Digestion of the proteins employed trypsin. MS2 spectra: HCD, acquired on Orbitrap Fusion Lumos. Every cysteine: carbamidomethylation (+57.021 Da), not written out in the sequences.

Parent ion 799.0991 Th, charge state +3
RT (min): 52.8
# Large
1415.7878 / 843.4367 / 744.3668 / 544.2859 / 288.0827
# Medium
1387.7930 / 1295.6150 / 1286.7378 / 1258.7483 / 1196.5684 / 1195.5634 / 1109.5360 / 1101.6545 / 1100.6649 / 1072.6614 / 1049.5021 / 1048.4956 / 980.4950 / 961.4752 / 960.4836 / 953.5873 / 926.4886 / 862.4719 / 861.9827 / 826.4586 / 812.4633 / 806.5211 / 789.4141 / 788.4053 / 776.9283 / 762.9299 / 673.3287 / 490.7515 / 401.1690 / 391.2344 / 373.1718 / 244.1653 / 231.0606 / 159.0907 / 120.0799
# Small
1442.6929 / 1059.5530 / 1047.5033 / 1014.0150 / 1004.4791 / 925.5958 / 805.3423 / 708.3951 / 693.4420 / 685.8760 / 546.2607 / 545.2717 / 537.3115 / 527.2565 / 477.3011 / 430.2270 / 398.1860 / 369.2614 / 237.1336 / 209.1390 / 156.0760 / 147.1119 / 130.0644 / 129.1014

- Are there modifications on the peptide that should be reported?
  The answer is no.

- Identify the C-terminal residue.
  That is arginine (R).

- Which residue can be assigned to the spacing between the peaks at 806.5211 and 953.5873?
  Delta = 147.0662; match: phenylalanine (F) (residue mass 147.0684).

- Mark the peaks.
  y5 (544.29); y6 +E (673.33); y7 +A (744.37); y8 +V (843.44); y9 +H (980.50); y9²⁺ (490.75); y10 +E (1109.54); y11 +W (1295.62); y12 +F (1442.69); y18²⁺ (1014.02); b3 +VLR (369.26); b7 (693.44); b8 +L (806.52); b9 +F (953.59); b9²⁺ (477.30); b10 +F (1100.66); b11 +W (1286.74); b12 +E (1415.79); b12²⁺ (708.40); b13²⁺ +H (776.93); b14²⁺ +V (826.46); b15²⁺ +A (861.98); y5-NH3 (527.26); y10-H2O²⁺ (546.26); a9 (925.60); a11 (1258.75); a12 (1387.79); int HV-CO (209.14); int HV (237.13); immonium F (120.08); immonium W (159.09)

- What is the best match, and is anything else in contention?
  VLRPGGLLFFWEHVAEPQGSR (good, 90%)

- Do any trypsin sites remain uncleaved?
  Count: 0.

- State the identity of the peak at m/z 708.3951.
  The identity of the m/z 708.3951 peak is b12²⁺: the first 12 residues (VLRPGGLLFFWE), charge 2+.

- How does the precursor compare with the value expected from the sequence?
  We calculate m/z 799.0938, so the error is +6.6 ppm.